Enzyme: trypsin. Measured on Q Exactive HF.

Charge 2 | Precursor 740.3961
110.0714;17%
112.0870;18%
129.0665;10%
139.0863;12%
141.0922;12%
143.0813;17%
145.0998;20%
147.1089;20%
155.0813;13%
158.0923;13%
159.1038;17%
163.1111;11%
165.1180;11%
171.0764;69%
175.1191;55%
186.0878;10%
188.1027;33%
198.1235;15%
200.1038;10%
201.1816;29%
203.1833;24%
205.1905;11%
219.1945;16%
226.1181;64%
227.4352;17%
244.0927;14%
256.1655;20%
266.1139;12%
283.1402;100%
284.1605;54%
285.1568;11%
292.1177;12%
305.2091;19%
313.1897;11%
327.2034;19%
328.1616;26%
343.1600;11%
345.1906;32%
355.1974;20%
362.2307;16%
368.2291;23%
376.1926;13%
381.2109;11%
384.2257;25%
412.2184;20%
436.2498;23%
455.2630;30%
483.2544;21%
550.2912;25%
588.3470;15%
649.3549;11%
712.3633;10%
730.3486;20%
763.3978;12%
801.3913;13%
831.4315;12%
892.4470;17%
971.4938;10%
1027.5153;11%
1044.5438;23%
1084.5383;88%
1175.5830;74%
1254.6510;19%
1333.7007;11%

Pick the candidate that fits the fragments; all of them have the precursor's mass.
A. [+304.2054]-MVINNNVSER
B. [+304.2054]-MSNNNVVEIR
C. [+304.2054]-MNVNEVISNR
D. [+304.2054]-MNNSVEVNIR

Result: C, [+304.2054]-MNVNEVISNR.

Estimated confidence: 99%
Peak annotations: 112.0870 -> imm. R-NH3; 158.0923 -> y1-NH3; 175.1191 -> y1; 305.2091 -> tag ion; 376.1926 -> y3; 436.2498 -> b1; 550.2912 -> b2; 588.3470 -> y5; 649.3549 -> b3; 763.3978 -> b4; 831.4315 -> y7; 892.4470 -> b5; 1027.5153 -> y9-NH3; 1044.5438 -> y9